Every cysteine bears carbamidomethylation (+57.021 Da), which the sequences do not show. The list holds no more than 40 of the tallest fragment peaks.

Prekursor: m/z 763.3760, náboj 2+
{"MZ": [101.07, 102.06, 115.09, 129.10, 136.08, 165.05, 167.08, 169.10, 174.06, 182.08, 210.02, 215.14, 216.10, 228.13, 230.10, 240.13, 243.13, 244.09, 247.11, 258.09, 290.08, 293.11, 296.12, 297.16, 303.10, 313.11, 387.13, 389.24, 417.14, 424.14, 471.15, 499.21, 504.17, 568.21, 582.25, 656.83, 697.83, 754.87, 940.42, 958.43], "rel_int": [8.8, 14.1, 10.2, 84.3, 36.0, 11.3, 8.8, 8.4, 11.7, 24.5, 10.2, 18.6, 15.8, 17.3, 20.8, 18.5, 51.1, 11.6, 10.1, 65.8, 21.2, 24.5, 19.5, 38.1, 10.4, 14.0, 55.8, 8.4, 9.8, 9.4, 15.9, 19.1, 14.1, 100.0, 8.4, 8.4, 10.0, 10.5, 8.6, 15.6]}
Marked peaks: 389.24 is y3 | 243.13 is b2 | 697.83 is b11²⁺ | 102.06 is a1 | 215.14 is a2 | 754.87 is parent-NH3²⁺
Hits: {"ELVKM[Oxidation]EFDEKEL": 0.90}
Elemental formula: C67H108N14O24S | Monoisotopic mass: 1524.7382 Da | Bond coverage: 3 of 11 | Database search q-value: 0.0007 | From protein: Dynamin-1 (DNM1, Q05193) | Protein's organism: Homo sapiens | Precursor neutral mass: 1524.737 Da | Residues whose order the peaks leave open: E1-L2, V3-E9, K10-E11

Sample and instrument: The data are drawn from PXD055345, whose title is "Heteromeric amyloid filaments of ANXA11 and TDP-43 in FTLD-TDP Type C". This sample is of Homo sapiens origin. Experimental condition: material: prefrontal cortex, sarkosyl-insoluble filament extract; clinical group: FTLD-TDP type C; extract: sarkosyl-insoluble, chymotrypsin digest; fraction: 1. Enzyme used for proteolysis: chymotrypsin. Fragment spectra were generated by HCD and measured on Q Exactive Plus.